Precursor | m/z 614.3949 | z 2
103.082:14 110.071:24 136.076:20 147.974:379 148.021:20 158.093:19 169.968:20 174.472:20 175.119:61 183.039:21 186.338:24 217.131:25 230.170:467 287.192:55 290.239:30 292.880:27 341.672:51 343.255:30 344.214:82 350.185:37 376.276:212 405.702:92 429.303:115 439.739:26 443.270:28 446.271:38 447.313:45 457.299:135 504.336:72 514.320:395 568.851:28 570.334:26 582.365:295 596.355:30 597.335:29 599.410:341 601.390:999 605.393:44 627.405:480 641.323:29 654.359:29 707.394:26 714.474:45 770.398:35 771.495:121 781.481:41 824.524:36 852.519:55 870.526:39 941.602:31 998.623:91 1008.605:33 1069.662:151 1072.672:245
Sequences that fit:
1. [+229.1629]-GGLGLPGAK[+229.1629]	high, 99%
Elemental formula: C50[13C]8H100N12[15N]2O14
Theoretical neutral mass: 1226.7753 Da
Intensity explained: 64%
Protein's organism: Canis lupus
Measured neutral mass: 1226.775 Da
Assigned peaks: 376.276 is y1; 447.313 is y2; 504.336 is y3; 601.390 is y4; 714.474 is y5; 771.495 is y6; 941.602 is y8; 287.192 is b1; 344.214 is b2; 457.299 is b3; 514.320 is b4; 627.405 is b5; 781.481 is b7; 852.519 is b8; 429.303 is a3; 599.410 is a5; 824.524 is a8; 605.393 is precursor-H2O++; 230.170 is tag ion

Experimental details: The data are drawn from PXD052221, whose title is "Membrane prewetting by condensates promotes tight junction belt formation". The sample originates from Canis lupus familiaris. For digestion, trypsin was used. Instrument = Orbitrap Fusion Lumos.